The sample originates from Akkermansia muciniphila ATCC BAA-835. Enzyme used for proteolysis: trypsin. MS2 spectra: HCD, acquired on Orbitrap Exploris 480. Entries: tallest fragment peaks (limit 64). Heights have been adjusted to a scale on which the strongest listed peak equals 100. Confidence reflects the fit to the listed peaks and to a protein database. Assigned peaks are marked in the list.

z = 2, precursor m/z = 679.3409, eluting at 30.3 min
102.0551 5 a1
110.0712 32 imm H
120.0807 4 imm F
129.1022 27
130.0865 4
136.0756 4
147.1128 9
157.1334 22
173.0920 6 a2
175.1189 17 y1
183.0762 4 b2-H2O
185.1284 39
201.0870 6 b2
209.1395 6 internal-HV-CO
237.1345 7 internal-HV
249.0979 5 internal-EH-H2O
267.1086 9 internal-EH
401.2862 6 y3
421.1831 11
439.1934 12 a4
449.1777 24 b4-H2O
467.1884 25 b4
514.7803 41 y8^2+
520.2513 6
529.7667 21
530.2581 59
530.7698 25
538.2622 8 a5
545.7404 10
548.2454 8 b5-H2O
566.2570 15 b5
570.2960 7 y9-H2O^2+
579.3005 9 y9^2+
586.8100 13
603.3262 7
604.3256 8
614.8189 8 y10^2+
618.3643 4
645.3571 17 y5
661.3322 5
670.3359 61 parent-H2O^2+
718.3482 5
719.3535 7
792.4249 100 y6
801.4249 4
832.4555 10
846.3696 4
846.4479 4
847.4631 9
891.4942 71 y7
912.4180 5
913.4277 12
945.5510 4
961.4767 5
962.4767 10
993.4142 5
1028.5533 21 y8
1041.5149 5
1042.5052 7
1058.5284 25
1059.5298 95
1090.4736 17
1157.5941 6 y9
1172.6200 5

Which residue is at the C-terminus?
Arginine, written R.

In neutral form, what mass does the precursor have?
Applying (m/z − 1.00728) × 2 yields 1356.667 Da.

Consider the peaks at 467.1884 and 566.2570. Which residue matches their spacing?
The spacing of 99.0686 matches valine (V), whose residue mass is 99.0684.

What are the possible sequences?
EAEHVFDELLR
How sure: very high
Alternatives: none in contention

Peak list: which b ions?
b2, b4 and b5.

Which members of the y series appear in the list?
y1, y3, y5, y6, y7, y8, y9 and y10.